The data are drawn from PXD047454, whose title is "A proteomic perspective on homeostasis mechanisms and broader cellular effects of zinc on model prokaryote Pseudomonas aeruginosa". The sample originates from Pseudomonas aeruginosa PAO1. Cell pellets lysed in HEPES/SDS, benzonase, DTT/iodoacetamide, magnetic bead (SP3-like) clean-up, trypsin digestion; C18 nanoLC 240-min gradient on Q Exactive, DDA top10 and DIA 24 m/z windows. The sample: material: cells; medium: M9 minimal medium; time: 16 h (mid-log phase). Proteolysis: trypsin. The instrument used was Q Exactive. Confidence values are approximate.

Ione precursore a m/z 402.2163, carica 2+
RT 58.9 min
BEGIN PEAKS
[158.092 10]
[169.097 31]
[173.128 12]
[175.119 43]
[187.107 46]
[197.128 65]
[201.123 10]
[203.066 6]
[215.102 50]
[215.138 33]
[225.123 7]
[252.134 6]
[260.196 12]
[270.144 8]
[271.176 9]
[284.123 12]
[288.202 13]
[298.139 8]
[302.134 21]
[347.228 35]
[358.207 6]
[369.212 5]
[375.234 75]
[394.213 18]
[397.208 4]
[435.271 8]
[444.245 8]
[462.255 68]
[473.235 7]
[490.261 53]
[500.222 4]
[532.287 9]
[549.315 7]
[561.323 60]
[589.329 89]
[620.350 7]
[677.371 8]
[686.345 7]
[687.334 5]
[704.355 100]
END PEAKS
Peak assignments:
- y(1) +R, 175.119
- y(2) +L, 288.202
- y(3) +S, 375.234
- y(4) +D, 490.261
- y(5) +V, 589.329
- y(6) +D, 704.355
- b(2) +VD, 215.102
- y(1)-NH3, 158.092
- y(2)-NH3, 271.176
- y(3)-NH3, 358.207
- y(4)-NH3, 473.235
- y(6)-H2O, 686.345
- y(6)-NH3, 687.334
- a(2), 187.107
- int SL-CO, 173.128
- int SL, 201.123
- int DS, 203.066
- int VDS-H2O, 284.123
- int VDS, 302.134
Likeliest peptide: VDVDSLR, 0.99
Formula: C33H58N10O13 | Monoisotopic mass: 802.4185 Da | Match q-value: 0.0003 | From protein: Pyruvate dehydrogenase E1 component (aceE, Q59637) | Measured neutral mass: 802.418 Da | Residues whose order the peaks leave open: none